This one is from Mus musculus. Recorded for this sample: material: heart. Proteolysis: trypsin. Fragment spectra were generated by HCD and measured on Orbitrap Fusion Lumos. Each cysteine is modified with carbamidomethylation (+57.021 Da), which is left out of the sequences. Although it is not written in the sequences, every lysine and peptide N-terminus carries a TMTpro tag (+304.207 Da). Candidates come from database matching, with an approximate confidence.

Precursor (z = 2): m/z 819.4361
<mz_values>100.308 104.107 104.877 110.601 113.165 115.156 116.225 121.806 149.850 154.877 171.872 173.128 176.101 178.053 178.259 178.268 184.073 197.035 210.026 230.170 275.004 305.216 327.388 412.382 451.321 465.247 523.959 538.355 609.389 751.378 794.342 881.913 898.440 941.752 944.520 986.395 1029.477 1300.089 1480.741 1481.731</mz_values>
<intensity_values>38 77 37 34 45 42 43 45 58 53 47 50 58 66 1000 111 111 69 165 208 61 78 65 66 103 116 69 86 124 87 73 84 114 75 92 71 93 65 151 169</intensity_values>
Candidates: {"CTQGFMASK": "99%"}
Mods: only the fixed ones
Calculated monoisotopic mass: 1636.8562 Da
Precursor error: +0.9 ppm
Bond coverage: 7 of 8
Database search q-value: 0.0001
Protein match: Vitronectin (Vtn, P29788)
Protein's organism: Mus musculus
Precursor neutral mass: 1636.858 Da
Order not fixed by the main ion series: T2-Q3
Peak assignments: 451.321 y1+, 538.355 y2+, 609.389 y3+, 944.520 y6+, 465.247 b1+, 751.378 b4+, 898.440 b5+, 1029.477 b6+, 305.216 cleaved tag